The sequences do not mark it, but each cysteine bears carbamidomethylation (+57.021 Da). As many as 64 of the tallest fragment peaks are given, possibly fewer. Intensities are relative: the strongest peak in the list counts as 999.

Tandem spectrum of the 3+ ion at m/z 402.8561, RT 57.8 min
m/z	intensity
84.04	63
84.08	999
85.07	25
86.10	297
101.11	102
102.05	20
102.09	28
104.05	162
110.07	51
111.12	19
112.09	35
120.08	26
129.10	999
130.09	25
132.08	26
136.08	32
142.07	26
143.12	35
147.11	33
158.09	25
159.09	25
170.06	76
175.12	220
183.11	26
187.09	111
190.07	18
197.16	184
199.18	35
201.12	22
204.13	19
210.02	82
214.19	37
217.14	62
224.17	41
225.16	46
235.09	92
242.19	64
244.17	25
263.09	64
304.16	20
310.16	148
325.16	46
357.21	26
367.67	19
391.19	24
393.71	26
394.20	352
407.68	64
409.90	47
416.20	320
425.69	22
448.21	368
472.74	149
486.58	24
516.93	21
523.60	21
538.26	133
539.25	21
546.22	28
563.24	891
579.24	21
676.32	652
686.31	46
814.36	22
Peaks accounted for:
  175.12 y1 +R
  310.16 y4²⁺ +CQR
  367.67 y5²⁺ +D
  416.20 y6²⁺ +P
  472.74 y7²⁺ +I
  538.26 y8²⁺ +M
  263.09 b2 +MM
  158.09 y1-NH3
  814.36 y6-NH3
  407.68 y6-NH3²⁺
  235.09 a2
  84.04 imm Q-NH3
  86.10 imm L/I
  104.05 imm M
  112.09 imm R-NH3
Interpretation: MMIPDCQRR - very strong
Modified residues: only the fixed ones | Chemical formula: C47H83N17O14S3 | Mass error: -0.2 ppm | Matched intensity: 23% | Cleavages seen: 6 of 8 | Neutral mass: 1205.546 Da | Order taken from the database: C6-R8

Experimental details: Species listed for the study: Homo sapiens and Mus musculus. Digestion was done with trypsin. Analysis was carried out on Q Exactive.